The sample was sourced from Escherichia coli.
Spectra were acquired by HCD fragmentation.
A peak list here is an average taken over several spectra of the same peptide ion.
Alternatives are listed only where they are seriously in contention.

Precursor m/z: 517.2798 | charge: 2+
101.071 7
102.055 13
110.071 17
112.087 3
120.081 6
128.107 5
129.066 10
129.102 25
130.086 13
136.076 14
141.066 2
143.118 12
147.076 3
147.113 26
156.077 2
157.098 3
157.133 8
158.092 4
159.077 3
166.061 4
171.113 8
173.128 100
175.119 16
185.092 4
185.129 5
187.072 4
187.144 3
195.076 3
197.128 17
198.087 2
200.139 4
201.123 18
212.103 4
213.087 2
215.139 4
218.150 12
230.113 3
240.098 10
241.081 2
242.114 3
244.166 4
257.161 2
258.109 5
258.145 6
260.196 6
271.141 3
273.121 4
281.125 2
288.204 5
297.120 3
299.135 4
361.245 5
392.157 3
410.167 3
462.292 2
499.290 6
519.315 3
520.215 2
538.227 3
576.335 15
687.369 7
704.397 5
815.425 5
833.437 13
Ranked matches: {"SIEQGGTTLK": "firm, 99%"}
Modifications: none
Formula: C43H76N12O17
Source protein: Formamidopyrimidine-DNA glycosylase (mutM, P05523)
Location: 209-218
Organism: Escherichia coli
Residues the ladder does not order: S1-I2
Interpreted peaks:
a2: 173.128
y1: 147.113
y1-H2O: 129.102
b2: 201.123
int TL-H2O: 197.128
y6: 576.335
y1-NH3: 130.086
y8: 833.437
E immonium: 102.055
int EQ-H2O: 240.098
Q immonium: 101.071
y7-NH3: 687.369
y2: 260.196
y3: 361.245
y8-H2O: 815.425
y7: 704.397
int EQ: 258.109
int TL: 215.139
int TL-CO: 187.144
int EQ-CO: 230.113
int GT: 159.077
y5: 519.315
y4: 462.292
int GT-H2O: 141.066